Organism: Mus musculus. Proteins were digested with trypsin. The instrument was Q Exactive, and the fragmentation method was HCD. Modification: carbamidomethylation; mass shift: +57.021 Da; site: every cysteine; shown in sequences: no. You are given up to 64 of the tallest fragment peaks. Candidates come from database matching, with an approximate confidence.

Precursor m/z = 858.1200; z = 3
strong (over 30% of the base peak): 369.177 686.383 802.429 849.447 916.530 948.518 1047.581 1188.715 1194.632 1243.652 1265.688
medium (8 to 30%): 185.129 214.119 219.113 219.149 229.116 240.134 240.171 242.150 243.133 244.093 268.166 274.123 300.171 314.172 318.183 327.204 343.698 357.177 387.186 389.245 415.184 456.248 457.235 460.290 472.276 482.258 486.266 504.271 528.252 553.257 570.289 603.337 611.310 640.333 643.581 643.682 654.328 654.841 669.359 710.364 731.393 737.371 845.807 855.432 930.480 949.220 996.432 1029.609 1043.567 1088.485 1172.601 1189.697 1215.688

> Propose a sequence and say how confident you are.
* VNIENVADQGPGIAFVVYPEALTR: 99%

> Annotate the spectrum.
214.119 (b(2)) | 242.150 (internal GIA) | 268.166 (internal PGI) | 314.172 (internal EAL) | 318.183 (internal AFV) | 327.204 (b(3)) | 343.698 (y(6)^2) | 357.177 (internal NIE) | 389.245 (y(3)) | 456.248 (b(4)) | 460.290 (y(4)) | 553.257 (b(5)-NH3) | 570.289 (b(5)) | 669.359 (b(6)) | 686.383 (y(6)) | 849.447 (y(7)) | 855.432 (b(8)) | 948.518 (y(8)) | 1047.581 (y(9)) | 1194.632 (y(10)) | 1265.688 (y(11))

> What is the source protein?
Sodium- and chloride-dependent glycine transporter 2 (Slc6a5, Q761V0), residues 535 to 558.

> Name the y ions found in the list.
y3, y4, y6, y7, y8, y9, y10 and y11.

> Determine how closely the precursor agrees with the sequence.
Error in ppm: +1.9 (calculated m/z 858.1184).